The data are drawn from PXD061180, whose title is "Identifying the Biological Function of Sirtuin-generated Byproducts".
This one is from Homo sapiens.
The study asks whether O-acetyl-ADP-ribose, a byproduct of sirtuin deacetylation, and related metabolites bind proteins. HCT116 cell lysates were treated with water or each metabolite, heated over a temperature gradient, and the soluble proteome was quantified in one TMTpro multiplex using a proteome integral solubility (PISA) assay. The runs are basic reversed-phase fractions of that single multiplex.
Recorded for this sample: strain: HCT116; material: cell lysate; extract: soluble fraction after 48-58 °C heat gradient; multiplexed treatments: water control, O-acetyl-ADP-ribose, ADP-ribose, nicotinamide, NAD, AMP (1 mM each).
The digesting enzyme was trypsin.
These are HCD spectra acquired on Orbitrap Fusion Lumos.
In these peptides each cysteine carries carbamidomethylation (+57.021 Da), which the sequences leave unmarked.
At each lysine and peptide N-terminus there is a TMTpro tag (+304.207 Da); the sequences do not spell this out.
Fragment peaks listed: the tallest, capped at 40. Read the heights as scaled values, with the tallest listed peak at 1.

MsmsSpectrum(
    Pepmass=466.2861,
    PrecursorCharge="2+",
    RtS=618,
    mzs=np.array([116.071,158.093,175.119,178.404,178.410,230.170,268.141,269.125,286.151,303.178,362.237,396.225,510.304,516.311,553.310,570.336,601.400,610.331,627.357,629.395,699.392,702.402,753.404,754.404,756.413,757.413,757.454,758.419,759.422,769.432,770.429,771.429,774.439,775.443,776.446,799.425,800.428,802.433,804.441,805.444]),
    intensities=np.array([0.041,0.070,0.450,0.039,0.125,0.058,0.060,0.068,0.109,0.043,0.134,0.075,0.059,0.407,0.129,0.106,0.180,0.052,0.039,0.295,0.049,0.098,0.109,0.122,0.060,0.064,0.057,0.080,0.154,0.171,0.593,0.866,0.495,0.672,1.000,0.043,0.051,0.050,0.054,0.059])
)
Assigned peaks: 158.093: y1-NH3, 175.119: y1, 286.151: y3-NH3, 303.178: y3, 362.237: b1, 396.225: internal-PGLGA, 516.311: b3, 553.310: y6-NH3, 570.336: y6, 601.400: a4, 629.395: b4, 757.454: b6
Interpretation: GPGLGAR - 75%
Observed mass: 930.558 Da